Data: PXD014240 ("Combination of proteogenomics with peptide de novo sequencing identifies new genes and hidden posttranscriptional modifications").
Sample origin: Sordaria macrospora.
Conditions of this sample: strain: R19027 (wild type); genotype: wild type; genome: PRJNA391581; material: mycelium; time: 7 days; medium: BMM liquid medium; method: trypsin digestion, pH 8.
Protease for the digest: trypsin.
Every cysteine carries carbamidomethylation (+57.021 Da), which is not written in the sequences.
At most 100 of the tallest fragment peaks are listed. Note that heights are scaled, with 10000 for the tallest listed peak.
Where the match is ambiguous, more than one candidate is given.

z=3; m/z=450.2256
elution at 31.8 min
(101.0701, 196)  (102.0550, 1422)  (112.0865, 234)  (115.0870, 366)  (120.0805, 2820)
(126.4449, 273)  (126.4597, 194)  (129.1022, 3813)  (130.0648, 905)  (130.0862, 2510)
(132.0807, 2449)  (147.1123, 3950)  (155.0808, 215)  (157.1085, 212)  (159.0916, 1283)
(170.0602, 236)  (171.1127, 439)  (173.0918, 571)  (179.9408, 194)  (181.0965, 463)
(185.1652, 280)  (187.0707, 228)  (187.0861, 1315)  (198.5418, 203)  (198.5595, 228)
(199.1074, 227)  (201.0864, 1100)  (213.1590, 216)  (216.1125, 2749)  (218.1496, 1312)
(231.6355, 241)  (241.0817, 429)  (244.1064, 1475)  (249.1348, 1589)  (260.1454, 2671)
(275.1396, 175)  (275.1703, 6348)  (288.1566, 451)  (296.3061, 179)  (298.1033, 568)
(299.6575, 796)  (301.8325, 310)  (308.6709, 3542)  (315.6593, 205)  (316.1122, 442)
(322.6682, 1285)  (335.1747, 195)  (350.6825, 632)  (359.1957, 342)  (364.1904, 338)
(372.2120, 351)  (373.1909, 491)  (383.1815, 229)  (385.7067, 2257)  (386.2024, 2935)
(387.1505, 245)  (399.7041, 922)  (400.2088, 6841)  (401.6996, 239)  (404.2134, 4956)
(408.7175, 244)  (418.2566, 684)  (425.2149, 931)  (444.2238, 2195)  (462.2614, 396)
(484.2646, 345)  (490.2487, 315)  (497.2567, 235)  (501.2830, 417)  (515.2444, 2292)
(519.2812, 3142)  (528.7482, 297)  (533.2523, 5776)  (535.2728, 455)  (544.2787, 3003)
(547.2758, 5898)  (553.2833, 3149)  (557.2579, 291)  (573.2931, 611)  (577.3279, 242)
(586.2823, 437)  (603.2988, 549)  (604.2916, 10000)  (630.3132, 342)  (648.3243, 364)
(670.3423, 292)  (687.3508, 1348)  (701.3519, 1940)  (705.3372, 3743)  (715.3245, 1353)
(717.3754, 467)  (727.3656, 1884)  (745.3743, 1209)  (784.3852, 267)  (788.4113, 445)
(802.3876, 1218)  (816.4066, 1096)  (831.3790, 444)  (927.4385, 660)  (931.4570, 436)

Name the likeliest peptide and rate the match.
GWRFPTAEEGAK (confidence 99%)

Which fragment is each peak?
immonium E (102.0550) | immonium R-NH3 (112.0865) | immonium F (120.0805) | y1-H2O (129.1022) | y1-NH3 (130.0862) | y1 (147.1123) | TA-H2O internal (155.0808) | immonium W (159.0916) | PT-CO internal (171.1127) | TA internal (173.0918) | PT-H2O internal (181.0965) | EG internal (187.0707) | PT internal (199.1074) | AE internal (201.0864) | a2 (216.1125) | y2 (218.1496) | b2 (244.1064) | y3 (275.1703) | EEG-H2O internal (298.1033) | EEG internal (316.1122) | b5++ (322.6682) | b6-H2O++ (364.1904) | a3 (372.2120) | b6++ (373.1909) | b3-NH3 (383.1815) | y4-H2O (386.2024) | AEEG internal (387.1505) | b7-H2O++ (399.7041) | b3 (400.2088) | y8++ (401.6996) | y4 (404.2134) | prec-H2O+++ (444.2238) | y5-H2O (515.2444) | a4 (519.2812) | b9-H2O++ (528.7482) | y5 (533.2523) | y10-H2O++ (544.2787) | b4 (547.2758) | y10++ (553.2833) | b10-H2O++ (557.2579) | y6-H2O (586.2823) | y6 (604.2916) | y7 (705.3372) | a6 (717.3754) | b6-H2O (727.3656) | b6 (745.3743) | y8-H2O (784.3852) | y8 (802.3876) | b7 (816.4066) | b8-H2O (927.4385) | y9-H2O (931.4570)

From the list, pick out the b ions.
b2, b3, b4, b5, b6 and b7.

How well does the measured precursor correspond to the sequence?
Computed m/z 450.2263, giving -1.6 ppm error.

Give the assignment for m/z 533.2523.
m/z 533.2523: y5, the last 5 residues (EEGAK), charge 1+.

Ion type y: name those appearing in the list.
y1, y2, y3, y4, y5, y6, y7, y8 and y10.